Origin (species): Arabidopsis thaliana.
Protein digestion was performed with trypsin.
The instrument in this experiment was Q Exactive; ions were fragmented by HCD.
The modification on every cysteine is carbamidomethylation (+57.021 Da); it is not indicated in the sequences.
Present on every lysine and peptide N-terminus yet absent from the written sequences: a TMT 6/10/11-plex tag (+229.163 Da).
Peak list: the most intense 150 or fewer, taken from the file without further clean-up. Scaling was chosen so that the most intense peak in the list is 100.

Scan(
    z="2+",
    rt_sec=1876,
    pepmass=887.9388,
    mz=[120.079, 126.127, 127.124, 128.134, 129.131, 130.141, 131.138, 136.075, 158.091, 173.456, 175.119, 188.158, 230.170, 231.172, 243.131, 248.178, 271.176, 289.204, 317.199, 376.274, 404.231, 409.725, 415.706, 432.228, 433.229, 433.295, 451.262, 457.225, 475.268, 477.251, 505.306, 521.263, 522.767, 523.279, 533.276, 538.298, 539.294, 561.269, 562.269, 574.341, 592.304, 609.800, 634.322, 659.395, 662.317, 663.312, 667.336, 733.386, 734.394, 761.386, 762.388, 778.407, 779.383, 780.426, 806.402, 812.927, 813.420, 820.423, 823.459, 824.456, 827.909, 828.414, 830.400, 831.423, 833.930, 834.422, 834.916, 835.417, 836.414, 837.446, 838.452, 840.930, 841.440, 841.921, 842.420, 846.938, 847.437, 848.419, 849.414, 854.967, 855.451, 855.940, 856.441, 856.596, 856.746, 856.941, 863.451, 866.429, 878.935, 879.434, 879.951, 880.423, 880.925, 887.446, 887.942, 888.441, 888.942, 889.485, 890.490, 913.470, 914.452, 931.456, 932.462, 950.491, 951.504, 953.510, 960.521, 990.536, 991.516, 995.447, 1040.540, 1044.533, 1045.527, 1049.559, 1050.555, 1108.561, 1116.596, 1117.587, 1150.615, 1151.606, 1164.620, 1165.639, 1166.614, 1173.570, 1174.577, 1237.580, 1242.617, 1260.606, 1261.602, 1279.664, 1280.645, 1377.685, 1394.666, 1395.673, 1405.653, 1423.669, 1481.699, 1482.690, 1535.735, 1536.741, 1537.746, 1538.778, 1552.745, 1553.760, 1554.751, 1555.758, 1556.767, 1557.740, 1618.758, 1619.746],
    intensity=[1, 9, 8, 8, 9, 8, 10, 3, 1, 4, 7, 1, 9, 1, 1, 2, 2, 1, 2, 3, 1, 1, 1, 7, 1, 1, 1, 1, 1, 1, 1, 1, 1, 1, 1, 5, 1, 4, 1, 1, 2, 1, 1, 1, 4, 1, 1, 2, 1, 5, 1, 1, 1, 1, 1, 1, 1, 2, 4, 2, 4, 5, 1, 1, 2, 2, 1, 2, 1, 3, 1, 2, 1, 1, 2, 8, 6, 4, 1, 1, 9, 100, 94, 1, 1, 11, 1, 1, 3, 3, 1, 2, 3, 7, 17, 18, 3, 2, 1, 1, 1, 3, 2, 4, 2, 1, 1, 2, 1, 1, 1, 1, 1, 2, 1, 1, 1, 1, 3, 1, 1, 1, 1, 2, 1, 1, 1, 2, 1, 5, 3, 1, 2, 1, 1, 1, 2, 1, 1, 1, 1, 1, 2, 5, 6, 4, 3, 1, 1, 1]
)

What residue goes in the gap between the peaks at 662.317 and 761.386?
The interval measures 99.069 and matches valine (V), residue mass 99.068.

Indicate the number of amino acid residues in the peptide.
13 residues.

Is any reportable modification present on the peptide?
Reportable modification: yes; oxidation on M7.

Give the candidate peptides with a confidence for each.
1. SDETVSM[Oxidation]IESYLR (0.99)

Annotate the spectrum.
tag reporter	126.13
tag reporter	127.12
tag reporter	128.13
tag reporter	129.13
tag reporter	130.14
tag reporter	131.14
imm Y	136.08
y1-NH3	158.09
y1	175.12
intact tag	230.17
intact tag M+1	231.17
y2-NH3	271.18
a1	289.20
b1	317.20
a2	404.23
b2	432.23
b2 M+1	433.23
y3	451.26
a3	533.28
y4	538.30
b3	561.27
b3 M+1	562.27
a4	634.32
b4	662.32
y5	667.34
a5	733.39
a5 M+1	734.39
b5	761.39
b5 M+1	762.39
y6	780.43
a6	820.42
b6-H2O	830.40
b6	848.42
precursor-CH4SO 2+	855.94
precursor-CH4SO 2+ M+1	856.44
precursor-CH4SO 2+ M+2	856.94
precursor-H2O 2+	878.94
precursor-H2O 2+ M+1	879.43
precursor 2+	887.94
precursor 2+ M+1	888.44
precursor 2+ M+2	888.94
b7-CH4SO	931.46
b7-CH4SO M+1	932.46
y8-CH4SO	950.49
b7	995.45
b8-CH4SO	1044.53
y9-CH4SO	1049.56
y9-CH4SO M+1	1050.56
b9	1237.58
b10-CH4SO	1260.61
b10-CH4SO M+1	1261.60
b11-CH4SO	1423.67

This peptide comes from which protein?
Aconitate hydratase 2, mitochondrial (ACO2, Q94A28), residues 427 to 439; it is shared, with other genes numbering 3.

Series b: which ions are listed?
b1, b2, b3, b4, b5, b6, b7 and b9.

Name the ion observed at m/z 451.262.
m/z 451.262: y3, the last 3 residues (YLR), charge 1+.

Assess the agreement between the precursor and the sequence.
Compared with the calculated m/z (887.9402), the error amounts to -1.5 ppm.